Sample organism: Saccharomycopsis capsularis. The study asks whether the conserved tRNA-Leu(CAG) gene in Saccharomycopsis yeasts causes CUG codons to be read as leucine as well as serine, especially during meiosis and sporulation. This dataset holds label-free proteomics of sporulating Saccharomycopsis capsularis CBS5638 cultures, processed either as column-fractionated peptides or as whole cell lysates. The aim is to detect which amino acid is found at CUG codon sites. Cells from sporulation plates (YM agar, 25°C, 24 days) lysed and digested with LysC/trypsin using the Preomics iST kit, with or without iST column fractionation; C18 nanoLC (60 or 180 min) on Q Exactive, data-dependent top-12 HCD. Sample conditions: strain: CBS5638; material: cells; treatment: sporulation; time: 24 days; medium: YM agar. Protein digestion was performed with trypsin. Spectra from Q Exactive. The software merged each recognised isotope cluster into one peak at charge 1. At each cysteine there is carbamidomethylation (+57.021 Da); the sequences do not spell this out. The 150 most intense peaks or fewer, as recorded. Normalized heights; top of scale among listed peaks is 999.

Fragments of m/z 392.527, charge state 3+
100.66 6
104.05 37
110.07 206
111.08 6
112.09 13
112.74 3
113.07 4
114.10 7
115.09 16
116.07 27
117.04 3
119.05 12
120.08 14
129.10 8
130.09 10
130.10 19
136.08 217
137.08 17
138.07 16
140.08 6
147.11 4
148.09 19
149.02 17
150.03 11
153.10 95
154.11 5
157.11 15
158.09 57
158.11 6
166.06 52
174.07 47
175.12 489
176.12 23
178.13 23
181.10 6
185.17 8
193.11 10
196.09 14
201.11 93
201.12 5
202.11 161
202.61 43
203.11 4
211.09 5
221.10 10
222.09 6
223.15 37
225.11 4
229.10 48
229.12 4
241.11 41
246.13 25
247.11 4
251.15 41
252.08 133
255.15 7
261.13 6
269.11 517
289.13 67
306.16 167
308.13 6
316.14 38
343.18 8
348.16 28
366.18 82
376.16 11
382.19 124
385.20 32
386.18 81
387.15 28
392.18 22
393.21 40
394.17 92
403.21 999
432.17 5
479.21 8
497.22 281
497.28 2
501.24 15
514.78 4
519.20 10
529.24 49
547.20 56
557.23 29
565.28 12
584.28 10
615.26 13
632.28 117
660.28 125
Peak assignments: none
Sequence: not identified
Neutral mass: 1174.559 Da